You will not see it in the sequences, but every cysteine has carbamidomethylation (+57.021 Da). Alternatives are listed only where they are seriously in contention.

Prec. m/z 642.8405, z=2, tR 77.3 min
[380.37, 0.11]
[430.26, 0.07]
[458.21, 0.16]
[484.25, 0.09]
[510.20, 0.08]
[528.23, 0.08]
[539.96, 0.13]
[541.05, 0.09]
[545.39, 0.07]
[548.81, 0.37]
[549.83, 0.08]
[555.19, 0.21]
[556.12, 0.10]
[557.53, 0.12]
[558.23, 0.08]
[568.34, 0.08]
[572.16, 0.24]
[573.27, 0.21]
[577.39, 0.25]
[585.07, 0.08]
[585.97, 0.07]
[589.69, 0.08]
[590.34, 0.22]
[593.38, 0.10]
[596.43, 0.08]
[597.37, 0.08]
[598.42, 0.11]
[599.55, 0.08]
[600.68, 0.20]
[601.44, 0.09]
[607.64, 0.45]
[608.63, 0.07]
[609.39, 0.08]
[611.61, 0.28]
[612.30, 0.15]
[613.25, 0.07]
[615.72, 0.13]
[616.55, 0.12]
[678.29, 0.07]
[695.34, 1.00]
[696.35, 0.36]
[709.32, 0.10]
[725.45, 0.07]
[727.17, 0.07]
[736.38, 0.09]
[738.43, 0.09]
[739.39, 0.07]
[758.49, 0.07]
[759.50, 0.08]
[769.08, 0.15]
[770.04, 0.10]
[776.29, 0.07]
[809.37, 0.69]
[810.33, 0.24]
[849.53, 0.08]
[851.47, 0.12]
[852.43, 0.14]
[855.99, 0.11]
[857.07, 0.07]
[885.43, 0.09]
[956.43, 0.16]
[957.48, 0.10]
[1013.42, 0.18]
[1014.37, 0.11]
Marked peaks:
- y4, 484.25
- y5, 598.42
- y6, 695.34
- y7, 809.37
- y8, 956.43
- y9, 1013.42
- b6, 590.34
- y6-NH3, 678.29
- y10-H2O^2, 548.81
- b5-H2O, 458.21
- b6-H2O, 572.16
- b9-NH3, 885.43
- y6 M+1, 696.35
- y7 M+1, 810.33
- y8 M+1, 957.48
- y9 M+1, 1014.37
Peptide: LGTGFNPNTLDK(+8)
Chance of being right: 99%
Theoretical neutral mass: 1283.6601 Da; Precursor mass error: +4.9 ppm; Matched intensity: 44%; Backbone bonds with an ion: 6 of 11; Protein match: Dedicator of cytokinesis protein 7 (DOCK7, Q96N67); Residues: 134-145; Protein's organism: Homo sapiens; Measured neutral mass: 1283.666 Da

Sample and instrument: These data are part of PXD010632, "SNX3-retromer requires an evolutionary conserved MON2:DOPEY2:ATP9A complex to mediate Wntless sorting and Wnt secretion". Source species: Homo sapiens. Experimental condition: strain: RPE-1; material: cell lysate; extract: GFP nanotrap immunoprecipitation; silac channels: GFP (light), GFP-SNX3 (medium), GFP-SNX12 (heavy). Proteins were cut into peptides with trypsin. Mass spectrometer: LTQ Orbitrap Velos. Fragmentation method: CID. MS2 resolution: low (0.5 m/z tolerance).